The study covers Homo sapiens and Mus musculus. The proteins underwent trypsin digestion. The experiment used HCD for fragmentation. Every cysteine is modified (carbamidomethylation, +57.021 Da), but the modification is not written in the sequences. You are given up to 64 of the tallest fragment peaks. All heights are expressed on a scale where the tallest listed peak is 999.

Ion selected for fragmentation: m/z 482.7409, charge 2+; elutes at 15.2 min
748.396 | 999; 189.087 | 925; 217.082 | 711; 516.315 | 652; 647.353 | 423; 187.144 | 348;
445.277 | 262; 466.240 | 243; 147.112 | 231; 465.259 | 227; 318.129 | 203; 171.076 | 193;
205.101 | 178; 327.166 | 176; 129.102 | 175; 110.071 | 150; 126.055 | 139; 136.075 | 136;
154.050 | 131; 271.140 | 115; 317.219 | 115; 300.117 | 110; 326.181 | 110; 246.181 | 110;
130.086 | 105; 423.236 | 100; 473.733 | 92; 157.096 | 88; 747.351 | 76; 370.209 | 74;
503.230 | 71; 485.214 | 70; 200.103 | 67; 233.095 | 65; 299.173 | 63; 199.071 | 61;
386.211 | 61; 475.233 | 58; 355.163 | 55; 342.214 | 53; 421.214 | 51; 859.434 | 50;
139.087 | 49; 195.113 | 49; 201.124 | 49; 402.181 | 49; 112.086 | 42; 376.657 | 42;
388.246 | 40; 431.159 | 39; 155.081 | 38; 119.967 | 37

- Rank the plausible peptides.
  #1 SETMAGAAVK	0.99

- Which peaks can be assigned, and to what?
  147.112 is y1, 246.181 is y2, 317.219 is y3, 445.277 is y5, 516.315 is y6, 647.353 is y7, 748.396 is y8, 217.082 is b2, 318.129 is b3, 129.102 is y1-H2O, 130.086 is y1-NH3, 859.434 is y9-H2O, 199.071 is b2-H2O, 300.117 is b3-H2O, 431.159 is b4-H2O, 189.087 is a2, 473.733 is p-H2O++, 200.103 is internal AGA, 205.101 is internal TM-CO, 233.095 is internal TM, 271.140 is internal AGAA, 299.173 is internal GAAV

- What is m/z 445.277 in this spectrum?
  At m/z 445.277: y5, corresponding to the last 5 residues (GAAVK), charge 1+.

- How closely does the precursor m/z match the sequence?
  theoretical_mz=482.7420; error=-2.4 ppm.

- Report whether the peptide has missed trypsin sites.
  None present.

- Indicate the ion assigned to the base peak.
  The ion y8 gives the peak at m/z 748.396; it corresponds to the last 8 residues (TMAGAAVK), charge 1+.